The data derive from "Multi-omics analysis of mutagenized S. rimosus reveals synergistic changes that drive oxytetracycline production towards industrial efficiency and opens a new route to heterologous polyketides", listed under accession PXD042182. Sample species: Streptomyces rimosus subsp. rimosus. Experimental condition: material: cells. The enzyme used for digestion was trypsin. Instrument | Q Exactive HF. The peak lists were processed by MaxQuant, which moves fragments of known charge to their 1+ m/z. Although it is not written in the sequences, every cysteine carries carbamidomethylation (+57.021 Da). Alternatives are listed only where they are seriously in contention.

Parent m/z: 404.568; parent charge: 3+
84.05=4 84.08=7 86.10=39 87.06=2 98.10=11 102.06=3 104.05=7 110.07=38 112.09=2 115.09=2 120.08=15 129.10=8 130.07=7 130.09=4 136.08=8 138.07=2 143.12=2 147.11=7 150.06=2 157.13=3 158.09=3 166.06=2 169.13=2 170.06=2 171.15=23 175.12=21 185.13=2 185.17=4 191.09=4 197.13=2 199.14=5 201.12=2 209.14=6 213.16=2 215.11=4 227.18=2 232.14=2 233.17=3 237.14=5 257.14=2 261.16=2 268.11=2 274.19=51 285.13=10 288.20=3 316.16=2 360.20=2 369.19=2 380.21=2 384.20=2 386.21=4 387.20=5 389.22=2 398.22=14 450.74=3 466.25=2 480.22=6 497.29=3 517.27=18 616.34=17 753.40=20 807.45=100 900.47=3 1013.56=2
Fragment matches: y1 at 175.12, y2 at 274.19, y3 at 389.22, y5 at 517.27, y6 at 616.34, y7 at 753.40, y8 at 900.47, y8++ at 450.74, y9 at 1013.56, b2 at 199.14, y1-NH3 at 158.09, a2 at 171.15, internal VL-CO at 185.17, internal HV-CO at 209.14, internal VL at 213.16, internal LF-CO at 233.17, internal HV at 237.14, internal FH-CO at 257.14, internal LF at 261.16, internal FH at 285.13, internal FHV at 384.20, internal LFH at 398.22, internal VLFH at 497.29, immonium L/I at 86.10, immonium H at 110.07, immonium R-NH3 at 112.09, immonium F at 120.08
Top hit: VVLFHVGADVR
How sure: 99%
Theoretical neutral mass: 1210.6822 Da
Matched intensity: 58%
Cleavages seen: 8 of 10
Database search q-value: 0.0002
Species: Streptomyces rimosus
Neutral mass: 1210.682 Da